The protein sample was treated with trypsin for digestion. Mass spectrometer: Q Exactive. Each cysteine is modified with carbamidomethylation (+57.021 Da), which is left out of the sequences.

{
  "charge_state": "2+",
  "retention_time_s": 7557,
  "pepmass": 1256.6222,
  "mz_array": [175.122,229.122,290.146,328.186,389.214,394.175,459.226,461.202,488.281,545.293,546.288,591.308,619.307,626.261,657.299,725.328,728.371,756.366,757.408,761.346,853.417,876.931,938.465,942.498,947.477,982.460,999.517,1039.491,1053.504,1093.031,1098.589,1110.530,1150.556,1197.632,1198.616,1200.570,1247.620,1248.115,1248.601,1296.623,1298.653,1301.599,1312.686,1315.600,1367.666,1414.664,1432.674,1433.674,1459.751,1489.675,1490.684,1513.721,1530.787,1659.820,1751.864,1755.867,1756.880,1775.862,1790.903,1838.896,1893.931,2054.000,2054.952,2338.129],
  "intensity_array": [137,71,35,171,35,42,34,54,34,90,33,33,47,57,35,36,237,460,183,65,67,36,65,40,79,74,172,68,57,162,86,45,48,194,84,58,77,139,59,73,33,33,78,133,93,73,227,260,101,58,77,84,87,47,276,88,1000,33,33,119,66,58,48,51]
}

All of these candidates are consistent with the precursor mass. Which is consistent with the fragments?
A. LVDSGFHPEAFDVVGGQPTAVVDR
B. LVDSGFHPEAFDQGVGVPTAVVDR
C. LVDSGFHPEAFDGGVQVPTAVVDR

(A)

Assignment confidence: very strong
Peak assignments: 1756.880: y17 | 756.366: b7 | 728.371: a7 | 757.408: y7 | 999.517: y10 | 328.186: b3 | 1093.031: y21^2+ | 1248.115: precursor-NH3^2+ | 175.122: y1 | 1315.600: b12 | 1459.751: y14 | 1530.787: y15 | 1098.589: y11 | 1513.721: b14 | 947.477: y18^2+ | 1312.686: y13 | 1247.620: precursor-H2O^2+ | 982.460: b9 | 1414.664: b13 | 853.417: b8 | 1893.931: y18 | 938.465: y18-H2O^2+ | 1200.570: b11 | 1053.504: b10 | 2338.129: b23 | 1150.556: y22^2+ | 619.307: b6 | 1659.820: y16 | 942.498: y9 | 290.146: y2 | 389.214: y3 | 488.281: y4